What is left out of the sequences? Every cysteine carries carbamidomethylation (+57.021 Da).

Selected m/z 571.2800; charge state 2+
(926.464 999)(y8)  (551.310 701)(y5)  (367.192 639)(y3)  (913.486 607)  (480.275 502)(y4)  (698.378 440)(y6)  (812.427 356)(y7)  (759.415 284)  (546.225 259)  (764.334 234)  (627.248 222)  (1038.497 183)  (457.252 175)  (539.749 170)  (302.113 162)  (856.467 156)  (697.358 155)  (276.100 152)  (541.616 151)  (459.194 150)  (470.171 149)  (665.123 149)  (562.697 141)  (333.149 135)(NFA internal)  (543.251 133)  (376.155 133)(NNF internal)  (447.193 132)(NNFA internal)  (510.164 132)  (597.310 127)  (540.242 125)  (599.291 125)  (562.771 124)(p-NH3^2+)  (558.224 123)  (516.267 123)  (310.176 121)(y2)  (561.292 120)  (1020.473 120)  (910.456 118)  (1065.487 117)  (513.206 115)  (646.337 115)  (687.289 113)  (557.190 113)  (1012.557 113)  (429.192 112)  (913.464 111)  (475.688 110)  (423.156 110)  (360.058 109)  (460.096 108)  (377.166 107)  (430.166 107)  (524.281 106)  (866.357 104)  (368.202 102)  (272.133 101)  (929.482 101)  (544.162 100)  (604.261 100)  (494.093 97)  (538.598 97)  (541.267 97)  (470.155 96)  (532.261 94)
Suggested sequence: SQNNFALGYK
Confidence in the match: 0.99
Competing matches: none close
Mods: none; Calculated mass: 1140.5564 Da; Mass error: -9.6 ppm; Intensity explained: 36%; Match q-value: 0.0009; Neutral mass: 1140.545 Da; Termini: one end was not made by the enzyme

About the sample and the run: Recorded for this sample: organism: Macaca fascicularis; material: sperm. Enzymatic digestion was performed using trypsin. Note that the instrument was timsTOF Pro.